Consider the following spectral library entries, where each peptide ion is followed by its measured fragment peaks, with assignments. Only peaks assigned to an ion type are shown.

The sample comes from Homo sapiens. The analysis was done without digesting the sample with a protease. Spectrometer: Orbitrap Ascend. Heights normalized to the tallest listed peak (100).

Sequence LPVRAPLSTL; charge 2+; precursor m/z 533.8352
132.102 48 y_1
233.150 66 y_2
459.282 32 b_9-H2O^2+
634.405 26 b_6
747.489 94 b_7
816.515 42 b_8-H2O
834.521 66 b_8
856.527 28 y_8
935.568 44 b_9
953.575 100 y_9
Estimated probability: 99%

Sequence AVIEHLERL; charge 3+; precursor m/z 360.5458
110.071 17 H immonium
143.118 26 a_2
380.193 8 int IEH
398.718 11 y_6^2+
417.245 24 y_3
530.330 39 y_4
667.388 100 y_5
778.420 27 y_6-H2O
796.431 35 y_6
909.519 12 y_7
Estimated probability: 99%